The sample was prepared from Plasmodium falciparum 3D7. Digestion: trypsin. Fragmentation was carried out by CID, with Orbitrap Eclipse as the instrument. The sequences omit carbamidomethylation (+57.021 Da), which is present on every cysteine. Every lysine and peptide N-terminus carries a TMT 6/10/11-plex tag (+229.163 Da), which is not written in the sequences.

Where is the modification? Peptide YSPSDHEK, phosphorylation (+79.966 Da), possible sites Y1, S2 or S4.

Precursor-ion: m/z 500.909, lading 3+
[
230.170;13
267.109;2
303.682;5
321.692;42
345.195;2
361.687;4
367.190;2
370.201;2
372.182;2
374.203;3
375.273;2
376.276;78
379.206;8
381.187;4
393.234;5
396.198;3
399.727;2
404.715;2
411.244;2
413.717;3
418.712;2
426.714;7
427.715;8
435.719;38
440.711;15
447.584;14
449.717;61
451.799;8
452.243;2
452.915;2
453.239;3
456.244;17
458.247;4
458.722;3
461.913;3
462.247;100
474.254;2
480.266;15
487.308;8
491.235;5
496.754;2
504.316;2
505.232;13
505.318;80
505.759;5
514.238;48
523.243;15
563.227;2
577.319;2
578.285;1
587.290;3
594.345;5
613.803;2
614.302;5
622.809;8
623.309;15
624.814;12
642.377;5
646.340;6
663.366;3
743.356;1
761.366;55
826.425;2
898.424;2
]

Ion evidence (b2 at 480.266 and b3 at 577.319) fits S4, not S2. The signal assigned to b1 at 393.234, b2 at 480.266 and b3 at 577.319 is compatible with S4 and not with Y1. The modified site is S4, giving YSPS(ph)DHEK.

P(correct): 99%
Peak annotations: y1 (376.276), y2 (505.318), y3 (642.377), y3²⁺ (321.692), y4²⁺ (379.206), b1 (393.234), b2 (480.266), b3 (577.319), b7²⁺ (563.227), y2-H2O (487.308), y4-H2O²⁺ (370.201), y5-H3PO4 (826.425), y5-H3PO4²⁺ (413.717), y7-H3PO4²⁺ (505.759), b4-H3PO4 (646.340), b5-H3PO4 (761.366), b6-H3PO4 (898.424), b6-H3PO4²⁺ (449.717), b7-H3PO4²⁺ (514.238), internal-HE (267.109), whole tag (230.170)